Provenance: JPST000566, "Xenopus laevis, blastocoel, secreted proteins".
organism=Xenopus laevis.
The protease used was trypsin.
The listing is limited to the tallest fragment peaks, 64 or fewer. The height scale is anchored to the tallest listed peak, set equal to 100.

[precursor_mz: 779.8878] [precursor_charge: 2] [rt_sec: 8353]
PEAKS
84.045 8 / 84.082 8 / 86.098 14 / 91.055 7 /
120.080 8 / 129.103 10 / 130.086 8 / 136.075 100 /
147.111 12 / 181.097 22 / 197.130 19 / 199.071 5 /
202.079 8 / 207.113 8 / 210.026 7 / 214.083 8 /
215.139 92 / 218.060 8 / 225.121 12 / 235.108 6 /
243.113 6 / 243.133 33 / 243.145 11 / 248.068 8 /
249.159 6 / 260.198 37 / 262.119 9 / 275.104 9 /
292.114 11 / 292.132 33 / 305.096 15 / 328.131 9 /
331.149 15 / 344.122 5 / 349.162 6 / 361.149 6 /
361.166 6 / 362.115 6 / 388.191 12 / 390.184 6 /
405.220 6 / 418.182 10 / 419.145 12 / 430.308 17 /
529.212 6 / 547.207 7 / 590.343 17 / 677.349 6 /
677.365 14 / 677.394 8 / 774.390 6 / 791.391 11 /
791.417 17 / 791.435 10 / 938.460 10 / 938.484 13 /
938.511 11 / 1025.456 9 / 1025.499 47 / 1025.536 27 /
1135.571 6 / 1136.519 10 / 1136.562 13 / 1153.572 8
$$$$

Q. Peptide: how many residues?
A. A total of 13 residues.

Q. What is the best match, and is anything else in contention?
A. {"ELYQSFNSC[Carbamidomethyl]GILK": "firm"}

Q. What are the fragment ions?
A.
* 136.08 = imm. Y
* 215.14 = a2
* 1025.50 = y9
* 260.20 = y2
* 243.13 = b2
* 292.13 = YQ internal
* 590.34 = y5
* 791.42 = y7
* 430.31 = y4
* 305.10 = SC[Carbamidomethyl]G internal
* 331.15 = C[Carbamidomethyl]GI internal
* 86.10 = imm. L/I
* 677.37 = y6
* 1136.56 = y10-NH3
* 938.48 = y8
* 147.11 = y1
* 388.19 = b3-H2O
* 225.12 = b2-H2O
* 418.18 = SC[Carbamidomethyl]GI internal
* 129.10 = y1-H2O
* 262.12 = FN internal
* 1153.57 = y10
* 84.05 = imm. E-H2O
* 120.08 = imm. F
* 130.09 = y1-NH3
* 218.06 = C[Carbamidomethyl]G internal
* 248.07 = SC[Carbamidomethyl] internal
* 84.08 = imm. K-NH3
* 202.08 = NS internal
* 207.11 = SF-CO internal
* 235.11 = SF internal
* 774.39 = y7-NH3
* 362.12 = NSC[Carbamidomethyl] internal
* 1135.57 = y10-H2O
* 405.22 = LYQ internal

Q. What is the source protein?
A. IgGFc-binding protein (muc5acl.S, A0A8J0T7Q9), residues 985 to 997 (shared; other genes: 1).

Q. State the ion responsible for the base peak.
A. Peak at m/z 136.075, assigned imm. Y: the immonium ion of tyrosine.